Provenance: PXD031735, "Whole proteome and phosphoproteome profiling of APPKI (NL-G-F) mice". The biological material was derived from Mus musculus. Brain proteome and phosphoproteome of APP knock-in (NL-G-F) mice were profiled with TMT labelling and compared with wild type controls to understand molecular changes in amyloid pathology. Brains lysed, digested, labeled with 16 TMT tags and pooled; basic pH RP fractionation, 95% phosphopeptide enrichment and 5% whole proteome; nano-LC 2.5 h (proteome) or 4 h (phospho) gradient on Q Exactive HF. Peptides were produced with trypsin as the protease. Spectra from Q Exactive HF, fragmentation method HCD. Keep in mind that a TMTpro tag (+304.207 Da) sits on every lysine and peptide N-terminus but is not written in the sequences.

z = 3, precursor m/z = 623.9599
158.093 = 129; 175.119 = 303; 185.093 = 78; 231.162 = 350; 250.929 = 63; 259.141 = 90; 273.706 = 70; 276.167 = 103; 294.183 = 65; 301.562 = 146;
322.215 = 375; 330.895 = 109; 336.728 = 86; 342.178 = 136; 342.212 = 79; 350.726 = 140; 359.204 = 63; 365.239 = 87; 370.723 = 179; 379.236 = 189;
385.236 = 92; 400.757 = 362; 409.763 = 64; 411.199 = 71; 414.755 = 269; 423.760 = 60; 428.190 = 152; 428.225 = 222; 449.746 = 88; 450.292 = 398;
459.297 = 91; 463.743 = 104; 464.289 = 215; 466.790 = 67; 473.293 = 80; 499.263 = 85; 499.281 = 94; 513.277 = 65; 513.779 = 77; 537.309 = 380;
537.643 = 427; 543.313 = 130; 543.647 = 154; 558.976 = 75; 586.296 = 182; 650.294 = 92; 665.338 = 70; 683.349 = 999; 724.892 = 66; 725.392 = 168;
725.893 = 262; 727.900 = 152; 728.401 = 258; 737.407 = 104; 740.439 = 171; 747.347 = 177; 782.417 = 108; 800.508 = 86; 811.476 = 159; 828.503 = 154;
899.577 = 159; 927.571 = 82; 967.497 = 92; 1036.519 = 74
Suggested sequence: RLS(+79.97)GGAVPS(+79.97)ASM(+15.99)TR, fair, 70%; RLS(+79.97)GGAVPSAS(+79.97)M(+15.99)TR, speculative, 30%
Species: Mus musculus
Assignments under the best match:
158.093 = 129 = y1-NH3+; 175.119 = 303 = y1+; 185.093 = 78 = none; 231.162 = 350 = b1++; 250.929 = 63 = none; 259.141 = 90 = y2-NH3+; 273.706 = 70 = none; 276.167 = 103 = y2+; 294.183 = 65 = none; 301.562 = 146 = none;
322.215 = 375 = b3-H3PO4++; 330.895 = 109 = none; 336.728 = 86 = none; 342.178 = 136 = none; 342.212 = 79 = none; 350.726 = 140 = b4-H3PO4++; 359.204 = 63 = y3-CH4SO+; 365.239 = 87 = none; 370.723 = 179 = none; 379.236 = 189 = b5-H3PO4++;
385.236 = 92 = none; 400.757 = 362 = none; 409.763 = 64 = none; 411.199 = 71 = none; 414.755 = 269 = b6-H3PO4++; 423.760 = 60 = none; 428.190 = 152 = none; 428.225 = 222 = b5++; 449.746 = 88 = none; 450.292 = 398 = none;
459.297 = 91 = none; 463.743 = 104 = b6++; 464.289 = 215 = b7-H3PO4++; 466.790 = 67 = none; 473.293 = 80 = none; 499.263 = 85 = none; 499.281 = 94 = none; 513.277 = 65 = b7++; 513.779 = 77 = b7++ isotope; 537.309 = 380 = none;
537.643 = 427 = none; 543.313 = 130 = none; 543.647 = 154 = none; 558.976 = 75 = none; 586.296 = 182 = none; 650.294 = 92 = y6-H3PO4+; 665.338 = 70 = none; 683.349 = 999 = none; 724.892 = 66 = none; 725.392 = 168 = none;
725.893 = 262 = none; 727.900 = 152 = none; 728.401 = 258 = none; 737.407 = 104 = none; 740.439 = 171 = none; 747.347 = 177 = y7-H3PO4+; 782.417 = 108 = none; 800.508 = 86 = none; 811.476 = 159 = none; 828.503 = 154 = b6-H3PO4+;
899.577 = 159 = none; 927.571 = 82 = b7-H3PO4+; 967.497 = 92 = none; 1036.519 = 74 = none